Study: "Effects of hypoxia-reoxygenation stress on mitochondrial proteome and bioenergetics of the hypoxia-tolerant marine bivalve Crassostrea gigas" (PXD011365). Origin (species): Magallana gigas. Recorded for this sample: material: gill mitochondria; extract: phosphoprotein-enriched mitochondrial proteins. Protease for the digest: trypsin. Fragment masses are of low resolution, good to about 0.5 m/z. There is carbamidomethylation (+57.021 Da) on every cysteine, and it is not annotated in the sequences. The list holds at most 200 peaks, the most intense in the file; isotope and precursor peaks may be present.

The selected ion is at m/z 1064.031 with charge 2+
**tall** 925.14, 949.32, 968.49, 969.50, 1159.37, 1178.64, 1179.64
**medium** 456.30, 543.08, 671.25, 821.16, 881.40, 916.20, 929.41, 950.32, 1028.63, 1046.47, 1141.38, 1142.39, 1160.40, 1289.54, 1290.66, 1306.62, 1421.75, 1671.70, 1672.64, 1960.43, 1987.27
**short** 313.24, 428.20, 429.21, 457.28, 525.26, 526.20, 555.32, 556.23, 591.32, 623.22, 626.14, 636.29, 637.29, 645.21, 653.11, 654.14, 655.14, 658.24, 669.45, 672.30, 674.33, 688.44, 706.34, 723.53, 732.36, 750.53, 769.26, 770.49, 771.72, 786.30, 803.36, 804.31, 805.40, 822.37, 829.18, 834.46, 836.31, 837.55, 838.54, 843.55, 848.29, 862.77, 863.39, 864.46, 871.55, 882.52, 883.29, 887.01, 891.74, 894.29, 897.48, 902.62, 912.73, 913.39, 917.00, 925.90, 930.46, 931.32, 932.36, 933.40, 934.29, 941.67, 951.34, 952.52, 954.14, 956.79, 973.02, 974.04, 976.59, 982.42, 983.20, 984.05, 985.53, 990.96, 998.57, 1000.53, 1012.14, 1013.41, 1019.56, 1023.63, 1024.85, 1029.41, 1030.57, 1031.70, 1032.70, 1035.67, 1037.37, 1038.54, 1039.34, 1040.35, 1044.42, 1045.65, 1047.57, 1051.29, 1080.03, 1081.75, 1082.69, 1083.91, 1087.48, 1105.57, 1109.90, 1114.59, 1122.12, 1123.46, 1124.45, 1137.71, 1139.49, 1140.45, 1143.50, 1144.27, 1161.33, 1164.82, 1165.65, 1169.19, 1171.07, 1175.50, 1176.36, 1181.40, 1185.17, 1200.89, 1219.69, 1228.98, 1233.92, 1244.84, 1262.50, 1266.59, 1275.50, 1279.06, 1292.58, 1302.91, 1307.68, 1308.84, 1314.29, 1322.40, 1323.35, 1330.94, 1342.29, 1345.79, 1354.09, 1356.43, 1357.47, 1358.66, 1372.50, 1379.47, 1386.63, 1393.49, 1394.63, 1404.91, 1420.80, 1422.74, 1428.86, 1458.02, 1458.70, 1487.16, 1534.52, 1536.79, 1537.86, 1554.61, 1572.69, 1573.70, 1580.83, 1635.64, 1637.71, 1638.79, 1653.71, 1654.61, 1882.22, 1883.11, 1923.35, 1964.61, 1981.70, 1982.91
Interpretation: YDPNTDDQPIPTTNVPIVK
Match probability: 0.99
Could also be: none found
Modifications: none; Calculated mass: 2126.0532 Da; Measured neutral mass: 2126.047 Da
Explained peaks: 456.30: y4, 555.32: y5, 669.45: y6, 770.49: y7, 968.49: y9, 1081.75: y10, 1178.64: y11, 1306.62: y12, 1421.75: y13, 1536.79: y14, 1637.71: y15, 925.14: y17^2+, 706.34: b6, 821.16: b7, 949.32: b8, 1046.47: b9, 1159.37: b10, 1357.47: b12, 1671.70: b15, 916.20: y17-H2O^2+, 931.32: b8-H2O, 932.36: b8-NH3, 1141.38: b10-H2O, 1653.71: b15-H2O, 457.28: y4 isotope, 556.23: y5 isotope, 933.40: b8-NH3 isotope, 950.32: b8 isotope, 969.50: y9 isotope, 1047.57: b9 isotope, 1082.69: y10 isotope, 1160.40: b10 isotope, 1179.64: y11 isotope, 1307.68: y12 isotope, 1358.66: b12 isotope, 1422.74: y13 isotope, 1537.86: y14 isotope, 1638.79: y15 isotope, 1672.64: b15 isotope